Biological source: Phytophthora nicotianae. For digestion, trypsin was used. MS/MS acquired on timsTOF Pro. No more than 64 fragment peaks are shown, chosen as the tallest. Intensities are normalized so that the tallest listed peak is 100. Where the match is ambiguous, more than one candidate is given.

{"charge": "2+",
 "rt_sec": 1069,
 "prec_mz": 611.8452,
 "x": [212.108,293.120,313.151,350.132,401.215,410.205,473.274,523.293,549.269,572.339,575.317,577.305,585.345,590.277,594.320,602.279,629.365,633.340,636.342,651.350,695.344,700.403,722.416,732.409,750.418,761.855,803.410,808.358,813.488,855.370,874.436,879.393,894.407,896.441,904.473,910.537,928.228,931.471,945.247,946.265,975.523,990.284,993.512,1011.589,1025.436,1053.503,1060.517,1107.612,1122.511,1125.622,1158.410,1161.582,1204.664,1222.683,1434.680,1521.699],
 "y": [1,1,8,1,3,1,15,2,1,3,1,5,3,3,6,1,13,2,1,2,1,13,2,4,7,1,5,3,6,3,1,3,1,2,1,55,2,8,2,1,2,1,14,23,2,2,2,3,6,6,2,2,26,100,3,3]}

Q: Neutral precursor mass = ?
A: A neutral mass of 1221.676 Da follows from (m/z − 1.00728) × 2.

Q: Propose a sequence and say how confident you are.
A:
- PNTPLAGVPGTAK 99%

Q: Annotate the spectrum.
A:
473.27 → y5
572.34 → y6
629.37 → y7
700.40 → y8
813.49 → y9
910.54 → y10
1011.59 → y11
1125.62 → y12
313.15 → b3
410.21 → b4
523.29 → b5
594.32 → b6
651.35 → b7
750.42 → b8
1107.61 → y12-H2O
577.31 → b6-NH3
633.34 → b7-H2O
732.41 → b8-H2O
1222.68 → parent

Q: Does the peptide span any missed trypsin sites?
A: No.

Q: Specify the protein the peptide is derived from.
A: Nucleoside diphosphate kinase (L914_20849, W2M5G5), residues 63 to 75 (other genes whose proteins hold it: 2).

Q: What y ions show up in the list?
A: y5, y6, y7, y8, y9, y10, y11 and y12.